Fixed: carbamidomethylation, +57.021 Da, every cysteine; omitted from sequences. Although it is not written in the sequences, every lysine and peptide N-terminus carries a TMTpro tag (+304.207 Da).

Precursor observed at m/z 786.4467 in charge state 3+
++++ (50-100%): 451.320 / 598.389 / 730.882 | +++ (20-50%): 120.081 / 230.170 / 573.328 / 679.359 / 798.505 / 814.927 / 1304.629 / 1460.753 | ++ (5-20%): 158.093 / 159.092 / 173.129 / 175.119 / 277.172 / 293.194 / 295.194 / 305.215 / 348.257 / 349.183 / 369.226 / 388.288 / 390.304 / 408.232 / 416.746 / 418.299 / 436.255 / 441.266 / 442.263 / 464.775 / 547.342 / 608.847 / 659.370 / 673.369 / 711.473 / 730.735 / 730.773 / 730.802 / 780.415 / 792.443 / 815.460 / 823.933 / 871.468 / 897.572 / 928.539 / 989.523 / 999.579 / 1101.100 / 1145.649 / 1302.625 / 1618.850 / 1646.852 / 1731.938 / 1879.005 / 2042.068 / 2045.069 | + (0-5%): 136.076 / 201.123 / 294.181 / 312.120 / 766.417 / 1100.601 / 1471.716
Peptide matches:
* IERELAEAEDVSIFK (confidence 99%)
Matched intensity: 66%; Backbone bonds with an ion: 11 of 14; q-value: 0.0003; Observed mass: 2356.318 Da; Residues whose order the peaks leave open: R3-E4, L5-E7
Identified fragments: {"120.081": "imm F", "173.129": "SI-CO internal", "201.123": "SI internal", "305.215": "tag ion", "390.304": "a1", "408.232": "b4-NH3++", "416.746": "b4++", "418.299": "b1", "451.320": "y1", "464.775": "b5-NH3++", "547.342": "b2", "573.328": "b7++", "598.389": "y2", "608.847": "b8++", "673.369": "b9++", "711.473": "y3", "730.882": "b10++", "780.415": "b11++", "798.505": "y4", "814.927": "b12-H2O++", "815.460": "b4-NH3", "823.933": "b12++", "871.468": "b13-H2O++", "897.572": "y5", "928.539": "b5-NH3", "999.579": "b6-NH3", "1145.649": "b7", "1460.753": "b10", "1646.852": "b12"}

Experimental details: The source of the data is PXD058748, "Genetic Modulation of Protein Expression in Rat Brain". The sample was obtained from Rattus norvegicus. The sample: material: whole brain. Proteolysis: trypsin. Data were collected with HCD fragmentation on Orbitrap Fusion.